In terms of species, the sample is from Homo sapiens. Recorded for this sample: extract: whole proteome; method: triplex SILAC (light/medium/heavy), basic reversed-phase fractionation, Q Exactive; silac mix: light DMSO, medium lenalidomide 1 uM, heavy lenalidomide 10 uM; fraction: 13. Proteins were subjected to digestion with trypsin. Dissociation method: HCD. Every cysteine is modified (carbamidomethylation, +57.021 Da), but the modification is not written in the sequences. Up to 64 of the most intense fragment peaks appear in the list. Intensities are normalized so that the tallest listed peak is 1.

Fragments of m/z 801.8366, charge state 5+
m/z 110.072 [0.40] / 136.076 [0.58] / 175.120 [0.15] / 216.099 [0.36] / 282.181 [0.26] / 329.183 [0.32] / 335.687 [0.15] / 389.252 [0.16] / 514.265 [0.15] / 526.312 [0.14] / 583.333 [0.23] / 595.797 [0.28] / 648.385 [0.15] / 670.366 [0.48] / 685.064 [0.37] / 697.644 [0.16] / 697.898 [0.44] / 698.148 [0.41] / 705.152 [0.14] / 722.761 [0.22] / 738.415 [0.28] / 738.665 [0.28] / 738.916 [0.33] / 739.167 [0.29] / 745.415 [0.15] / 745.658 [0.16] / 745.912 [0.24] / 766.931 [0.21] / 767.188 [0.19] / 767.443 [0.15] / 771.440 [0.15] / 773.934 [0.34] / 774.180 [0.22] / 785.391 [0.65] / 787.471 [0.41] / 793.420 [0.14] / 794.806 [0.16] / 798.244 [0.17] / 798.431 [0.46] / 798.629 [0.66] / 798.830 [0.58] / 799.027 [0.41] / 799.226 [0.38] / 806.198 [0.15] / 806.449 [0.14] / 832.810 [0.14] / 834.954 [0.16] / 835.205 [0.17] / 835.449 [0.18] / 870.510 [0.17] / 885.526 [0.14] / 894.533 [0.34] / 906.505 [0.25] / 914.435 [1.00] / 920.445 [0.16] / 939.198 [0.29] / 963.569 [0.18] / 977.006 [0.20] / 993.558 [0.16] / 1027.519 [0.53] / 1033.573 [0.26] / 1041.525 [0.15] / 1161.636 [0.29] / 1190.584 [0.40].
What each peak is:
- 175.120: y1 +R
- 389.252: y3 +TL
- 526.312: y4 +H
- 583.333: y5 +G
- 670.366: y6 +S
- 335.687: y6 2+
- 785.391: y7 +D
- 914.435: y8 +E
- 1027.519: y9 +L
- 514.265: y9 2+
- 1190.584: y10 +Y
- 595.797: y10 2+
- 920.445: y16 2+
- 787.471: b15 2+
- 894.533: b17 2+ +LT
- 685.064: b19 3+ +HQ
- 722.761: b20 3+ +I
- 832.810: b23 3+ +SKD
- 939.198: b26 3+ +YGV
- 993.558: b27 3+ +Y
- 885.526: b17-H2O 2+
- 798.431: precursor-NH3 5+
- 329.183: int. QIS
- 110.072: imm(H)
- 136.076: imm(Y)
- 798.629: precursor-NH3 5+ 13C
- 798.830: precursor-NH3 5+ 13C2
- 799.027: precursor-NH3 5+ 13C3
Candidate sequences:
* RQGGLGPIRIPLLSDLTHQISKDYGVYLEDSGHTLR | highly likely, 90%
Mass error: +5.8 ppm
Backbone bonds with an ion: 14 of 35
Source protein: Peroxiredoxin-4 (PRDX4, Q13162)
Measured neutral mass: 4004.147 Da